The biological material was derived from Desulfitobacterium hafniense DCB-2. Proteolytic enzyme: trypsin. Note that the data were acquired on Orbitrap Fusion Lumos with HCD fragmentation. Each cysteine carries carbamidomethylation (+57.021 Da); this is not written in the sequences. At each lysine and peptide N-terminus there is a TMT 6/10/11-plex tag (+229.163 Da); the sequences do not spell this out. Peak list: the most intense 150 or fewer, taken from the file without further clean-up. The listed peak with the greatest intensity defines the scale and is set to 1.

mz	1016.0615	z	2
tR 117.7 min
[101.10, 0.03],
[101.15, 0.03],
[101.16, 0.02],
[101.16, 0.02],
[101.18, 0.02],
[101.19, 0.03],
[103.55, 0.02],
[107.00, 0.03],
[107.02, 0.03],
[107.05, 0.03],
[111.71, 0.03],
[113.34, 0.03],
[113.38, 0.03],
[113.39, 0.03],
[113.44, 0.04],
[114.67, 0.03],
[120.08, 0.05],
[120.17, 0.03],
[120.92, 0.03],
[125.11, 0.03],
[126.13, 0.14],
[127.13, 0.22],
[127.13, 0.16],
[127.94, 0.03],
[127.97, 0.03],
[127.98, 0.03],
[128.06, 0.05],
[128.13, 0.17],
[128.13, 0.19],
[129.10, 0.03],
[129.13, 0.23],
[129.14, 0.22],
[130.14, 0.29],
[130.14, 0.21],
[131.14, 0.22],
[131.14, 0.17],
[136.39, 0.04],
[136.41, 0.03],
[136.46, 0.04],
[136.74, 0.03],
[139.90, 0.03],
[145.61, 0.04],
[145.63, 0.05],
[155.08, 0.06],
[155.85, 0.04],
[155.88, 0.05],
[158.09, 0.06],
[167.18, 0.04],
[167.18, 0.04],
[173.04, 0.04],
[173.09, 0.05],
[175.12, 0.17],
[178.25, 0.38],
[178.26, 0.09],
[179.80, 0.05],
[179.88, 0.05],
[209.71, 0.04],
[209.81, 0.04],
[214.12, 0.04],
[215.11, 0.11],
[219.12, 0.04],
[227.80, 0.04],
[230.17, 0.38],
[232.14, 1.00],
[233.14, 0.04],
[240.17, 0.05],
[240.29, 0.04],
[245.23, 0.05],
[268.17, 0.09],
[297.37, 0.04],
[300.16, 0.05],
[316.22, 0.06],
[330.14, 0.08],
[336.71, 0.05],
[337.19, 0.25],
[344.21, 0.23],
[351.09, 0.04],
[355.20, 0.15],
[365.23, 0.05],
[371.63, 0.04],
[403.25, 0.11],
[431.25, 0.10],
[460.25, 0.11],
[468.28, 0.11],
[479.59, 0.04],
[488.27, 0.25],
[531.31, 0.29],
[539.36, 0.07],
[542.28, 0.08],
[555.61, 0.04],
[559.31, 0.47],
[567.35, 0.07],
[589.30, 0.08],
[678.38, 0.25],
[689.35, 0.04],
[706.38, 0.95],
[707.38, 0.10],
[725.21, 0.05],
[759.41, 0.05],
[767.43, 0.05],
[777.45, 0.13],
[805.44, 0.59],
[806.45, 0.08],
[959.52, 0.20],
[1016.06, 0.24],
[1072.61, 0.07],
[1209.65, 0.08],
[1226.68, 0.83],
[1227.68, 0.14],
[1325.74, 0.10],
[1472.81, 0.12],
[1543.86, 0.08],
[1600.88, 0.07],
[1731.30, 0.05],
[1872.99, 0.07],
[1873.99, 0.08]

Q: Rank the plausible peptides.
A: NSGAFVPGLSLVAEIDGR [99%]

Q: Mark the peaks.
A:
232.14 y2
706.38 b5
1226.68 y12
805.44 b6
559.31 b4
230.17 tag ion
531.31 a4
130.14 tag reporter
678.38 a5
488.27 b3
1016.06 precursor++
129.13 tag reporter
344.21 b1
131.14 tag reporter
129.14 tag reporter
127.13 tag reporter
130.14 tag reporter
959.52 b8
128.13 tag reporter
131.14 tag reporter
175.12 y1
128.13 tag reporter
127.13 tag reporter
355.20 internal PGLS
1227.68 y12 M+1
126.13 tag reporter
777.45 a6
1472.81 y14
403.25 a2
468.28 internal PGLSL
215.11 y2-NH3
460.25 y4
431.25 b2
707.38 b5 M+1
1325.74 y13
268.17 internal PGL
1209.65 y12-NH3
542.28 b4-NH3
330.14 y3-NH3
589.30 y5
806.45 b6 M+1
1543.86 y15
1600.88 y16
567.35 internal PGLSLV
1072.61 b9
155.08 internal PG
316.22 a1
158.09 y1-NH3
300.16 internal VAE
120.08 Imm-F
759.41 y7
689.35 b5-NH3
233.14 y2 M+1

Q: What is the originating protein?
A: GCN5-related N-acetyltransferase (Dhaf_2458, B8FU72), residues 41 to 58.